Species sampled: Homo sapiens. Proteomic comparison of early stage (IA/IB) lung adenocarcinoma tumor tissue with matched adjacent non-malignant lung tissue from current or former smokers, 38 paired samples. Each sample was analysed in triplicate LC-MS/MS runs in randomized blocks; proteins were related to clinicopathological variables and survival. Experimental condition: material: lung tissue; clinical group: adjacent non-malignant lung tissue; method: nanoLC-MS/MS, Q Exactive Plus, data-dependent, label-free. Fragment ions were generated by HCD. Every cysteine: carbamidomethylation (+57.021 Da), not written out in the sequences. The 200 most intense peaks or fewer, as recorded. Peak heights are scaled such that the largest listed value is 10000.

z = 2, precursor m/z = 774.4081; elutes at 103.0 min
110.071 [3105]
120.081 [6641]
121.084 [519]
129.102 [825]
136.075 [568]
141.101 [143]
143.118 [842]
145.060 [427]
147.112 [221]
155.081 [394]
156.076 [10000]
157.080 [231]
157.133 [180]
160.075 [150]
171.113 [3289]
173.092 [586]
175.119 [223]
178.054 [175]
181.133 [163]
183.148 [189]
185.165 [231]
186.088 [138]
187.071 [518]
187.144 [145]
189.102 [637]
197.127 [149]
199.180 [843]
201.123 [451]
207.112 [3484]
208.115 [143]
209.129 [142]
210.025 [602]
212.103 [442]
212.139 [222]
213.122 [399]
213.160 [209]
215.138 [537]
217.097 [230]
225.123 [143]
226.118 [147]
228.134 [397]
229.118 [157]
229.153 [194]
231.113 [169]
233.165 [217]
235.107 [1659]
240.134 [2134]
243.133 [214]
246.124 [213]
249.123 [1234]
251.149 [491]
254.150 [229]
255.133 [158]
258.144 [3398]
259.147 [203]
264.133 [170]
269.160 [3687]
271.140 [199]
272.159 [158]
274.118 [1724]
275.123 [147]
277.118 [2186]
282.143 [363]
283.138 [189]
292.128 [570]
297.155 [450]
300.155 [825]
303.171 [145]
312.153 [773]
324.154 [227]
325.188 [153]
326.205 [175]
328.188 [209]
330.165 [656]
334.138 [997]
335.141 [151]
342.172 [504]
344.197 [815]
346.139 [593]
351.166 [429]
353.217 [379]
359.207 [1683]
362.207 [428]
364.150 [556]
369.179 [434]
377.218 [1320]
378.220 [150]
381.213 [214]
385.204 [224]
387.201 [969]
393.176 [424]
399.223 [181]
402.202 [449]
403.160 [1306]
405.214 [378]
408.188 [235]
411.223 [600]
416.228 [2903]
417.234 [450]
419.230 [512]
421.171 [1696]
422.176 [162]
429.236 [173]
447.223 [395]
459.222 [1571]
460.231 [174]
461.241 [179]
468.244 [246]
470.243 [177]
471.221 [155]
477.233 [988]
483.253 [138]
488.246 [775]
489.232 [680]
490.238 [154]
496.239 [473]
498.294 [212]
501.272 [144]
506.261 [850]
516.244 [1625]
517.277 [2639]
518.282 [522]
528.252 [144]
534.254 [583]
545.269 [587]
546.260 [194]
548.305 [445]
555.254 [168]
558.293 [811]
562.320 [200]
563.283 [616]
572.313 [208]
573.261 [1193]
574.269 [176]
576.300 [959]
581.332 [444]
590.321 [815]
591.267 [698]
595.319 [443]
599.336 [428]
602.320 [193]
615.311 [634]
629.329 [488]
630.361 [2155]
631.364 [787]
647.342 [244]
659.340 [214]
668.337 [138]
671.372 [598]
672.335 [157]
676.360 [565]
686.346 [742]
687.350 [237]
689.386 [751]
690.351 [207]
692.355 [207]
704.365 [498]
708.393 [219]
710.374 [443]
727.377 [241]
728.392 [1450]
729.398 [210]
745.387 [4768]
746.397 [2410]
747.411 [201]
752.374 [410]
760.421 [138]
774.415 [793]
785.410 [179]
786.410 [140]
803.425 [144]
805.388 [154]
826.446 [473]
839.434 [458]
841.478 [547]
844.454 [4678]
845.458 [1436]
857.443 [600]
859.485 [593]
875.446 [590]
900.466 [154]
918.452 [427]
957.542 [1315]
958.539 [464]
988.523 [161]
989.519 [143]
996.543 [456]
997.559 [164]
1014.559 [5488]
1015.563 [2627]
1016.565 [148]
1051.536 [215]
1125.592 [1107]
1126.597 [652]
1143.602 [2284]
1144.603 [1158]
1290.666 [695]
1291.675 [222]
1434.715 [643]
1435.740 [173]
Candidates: {"LGSFEGLVN(deam)LTFIH": "99%"}
Calculated mass: 1546.8031 Da
Species: Homo sapiens
Observed mass: 1546.802 Da
Peak labels:
mz,ion
110.07,imm H
120.08,imm F
121.08,imm F isotope
143.12,a2+
145.06,int. GS
156.08,y1+
157.08,y1+ isotope
171.11,b2+
185.17,int. LV-CO
187.07,int. EG
187.14,int. LT-CO
197.13,int. LT-H2O
201.12,int. N(deam)L-CO
207.11,int. SF-CO
208.12,int. SF-CO isotope
213.16,int. LV
215.14,int. LT
217.10,int. SF-H2O
229.12,int. N(deam)L
231.11,int. TF-H2O
235.11,int. SF
240.13,b3-H2O+
249.12,int. TF
251.15,y2-H2O+
258.14,b3+
259.15,b3+ isotope
269.16,y2+
274.12,int. GSF-H2O
275.12,int. GSF-H2O isotope
277.12,int. FE
282.14,int. EGL-H2O
292.13,int. GSF
300.16,int. EGL
312.15,int. N(deam)LT-H2O
328.19,int. LVN(deam)
330.17,int. N(deam)LT
334.14,int. FEG
335.14,int. FEG isotope
344.20,int. LTF-H2O
346.14,int. SFE-H2O
362.21,int. LTF
364.15,int. SFE
377.22,a4+
378.22,a4+ isotope
385.20,int. GLVN(deam)
387.20,b4-H2O+
399.22,int. EGLV
405.21,b4+
416.23,y3+
417.23,y3+ isotope
421.17,int. GSFE
422.18,int. GSFE isotope
429.24,int. VN(deam)LT
447.22,int. FEGL
477.23,int. N(deam)LTF
506.26,a5+
516.24,b5-H2O+
517.28,y4+
518.28,y4+ isotope
534.25,b5+
573.26,b6-H2O+
574.27,b6-H2O+ isotope
630.36,y5+
631.36,y5+ isotope
676.36,a7+
686.35,b7-H2O+
687.35,b7-H2O+ isotope
704.37,b7+
727.38,y6-H2O+
745.39,y6+
746.40,y6+ isotope
785.41,b8-H2O+
786.41,b8-H2O+ isotope
803.43,b8+
826.45,y7-H2O+
844.45,y7+
845.46,y7+ isotope
918.45,b9+
957.54,y8+
958.54,y8+ isotope
996.54,y9-H2O+
1014.56,y9+
1015.56,y9+ isotope
1016.57,y9+ 2nd isotope
1125.59,y10-H2O+
1126.60,y10-H2O+ isotope
1143.60,y10+
1144.60,y10+ isotope
1290.67,y11+
1291.68,y11+ isotope
1434.72,y13+